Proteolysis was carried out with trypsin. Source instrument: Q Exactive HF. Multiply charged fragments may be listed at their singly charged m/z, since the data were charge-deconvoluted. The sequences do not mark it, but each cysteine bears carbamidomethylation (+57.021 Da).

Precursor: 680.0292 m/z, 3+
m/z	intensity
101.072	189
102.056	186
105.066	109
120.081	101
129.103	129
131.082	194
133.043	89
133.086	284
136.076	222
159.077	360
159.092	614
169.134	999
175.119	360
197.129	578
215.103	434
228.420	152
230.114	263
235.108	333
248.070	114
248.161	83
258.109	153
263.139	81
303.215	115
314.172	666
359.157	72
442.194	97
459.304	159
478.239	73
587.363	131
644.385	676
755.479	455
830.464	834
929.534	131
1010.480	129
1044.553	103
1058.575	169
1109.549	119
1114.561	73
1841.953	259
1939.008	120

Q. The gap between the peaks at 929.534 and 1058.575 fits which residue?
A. The step is 129.041; glutamate (E) has residue mass 129.043 and matches it.

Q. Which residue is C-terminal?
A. R, arginine.

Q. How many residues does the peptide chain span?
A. Residue count: 18.

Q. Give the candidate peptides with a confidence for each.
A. VPPSQELTQEVWGQGVKR
Certainty: 99%
Not ruled out: nothing close

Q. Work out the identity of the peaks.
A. immonium Q 101.07; immonium E 102.06; immonium W 159.09; a2 169.13; y1 175.12; b2 197.13; TQ internal 230.11; QE internal 258.11; y2 303.22; TQE internal 359.16; PSQE internal 442.19; y4 459.30; y5 587.36; y6 644.39; y7 830.46; y8 929.53; y9 1058.58; b10 1109.55; y16 1841.95; y17 1939.01

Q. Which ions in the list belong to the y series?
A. y1, y2, y4, y5, y6, y7, y8, y9, y16 and y17.

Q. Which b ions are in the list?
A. b2 and b10.

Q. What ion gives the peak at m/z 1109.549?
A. The signal at m/z 1109.549 is annotated b10: the first 10 residues (VPPSQELTQE), charge 1+.